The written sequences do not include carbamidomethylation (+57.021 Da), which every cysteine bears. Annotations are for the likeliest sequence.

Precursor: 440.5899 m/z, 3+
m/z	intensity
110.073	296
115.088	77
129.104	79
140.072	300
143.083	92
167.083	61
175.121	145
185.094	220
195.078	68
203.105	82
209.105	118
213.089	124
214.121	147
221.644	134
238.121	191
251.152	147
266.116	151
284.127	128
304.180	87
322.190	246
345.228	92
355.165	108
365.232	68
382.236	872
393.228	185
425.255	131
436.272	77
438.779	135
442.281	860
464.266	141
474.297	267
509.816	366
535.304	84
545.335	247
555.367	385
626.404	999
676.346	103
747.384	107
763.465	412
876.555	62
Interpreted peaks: 175.121 y1 | 345.228 y3 | 442.281 y4 | 221.644 y4++ | 555.367 y5 | 626.404 y6 | 763.465 y7 | 382.236 y7++ | 876.555 y8 | 438.779 y8++ | 474.297 y9++ | 509.816 y10++ | 545.335 y11++ | 425.255 y4-NH3 | 213.089 b2-H2O | 284.127 b3-H2O | 355.165 b4-H2O | 676.346 b7-H2O | 747.384 b8-H2O | 203.105 a2 | 115.088 internal AA-CO | 143.083 internal AA | 209.105 internal HA | 214.121 internal AAA | 251.152 internal LH | 322.190 internal ALH | 393.228 internal AALH | 110.073 H immonium
Ranking:
1. ETAAALHALPGLR (0.99)
PTMs: none
Elemental formula: C58H98N18O17
Calculated monoisotopic mass: 1318.7357 Da
Precursor mass error: +9.2 ppm
Taxon: Homo sapiens
Measured neutral mass: 1318.748 Da

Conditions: Material from Homo sapiens was analysed. Peptides were fragmented with HCD.